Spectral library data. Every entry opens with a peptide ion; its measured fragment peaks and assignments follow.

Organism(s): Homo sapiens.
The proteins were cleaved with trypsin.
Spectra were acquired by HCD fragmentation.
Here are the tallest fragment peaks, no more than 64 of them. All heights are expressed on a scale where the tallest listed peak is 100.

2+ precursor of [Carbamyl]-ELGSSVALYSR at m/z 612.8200
120.0811 = 3%
129.1024 = 4%
130.0865 = 3%
145.0606 = 12% a1
147.1126 = 10%
169.0608 = 10%
170.0447 = 4%
171.0762 = 4%
173.0555 = 41% b1
175.1190 = 5% y1
187.0710 = 45%
201.0688 = 3%
201.1231 = 5%
215.1388 = 6%
219.0791 = 4%
247.0742 = 9%
258.1447 = 4% a2
260.1965 = 7%
262.1510 = 7% y2
286.1394 = 12% b2
288.1184 = 9%
298.1028 = 4%
300.1553 = 3%
309.1552 = 6%
316.1134 = 47%
339.1660 = 11%
343.1606 = 14% b3
398.2391 = 19%
422.2404 = 5%
425.2138 = 13% y3
426.2236 = 3%
431.1775 = 4%
438.2333 = 4%
478.2998 = 3%
481.2014 = 6%
488.3062 = 4%
536.2830 = 6%
537.2713 = 4%
538.2990 = 12% y4
603.3343 = 3%
605.3000 = 5%
609.3341 = 39% y5
621.3701 = 4%
649.3660 = 7%
650.3514 = 4%
667.3753 = 4%
698.4171 = 15%
699.4110 = 9%
708.4025 = 16% y6
716.4212 = 7%
718.3752 = 7%
778.4427 = 7%
789.4112 = 12%
795.4666 = 100%
803.4501 = 22%
882.4654 = 21% y8
888.4727 = 4%
908.5503 = 4%
909.5558 = 5%
921.4769 = 6% y9-18
939.4874 = 60% y9
977.4940 = 9%
1052.5713 = 29% y10
1092.5189 = 9%
Conf.: good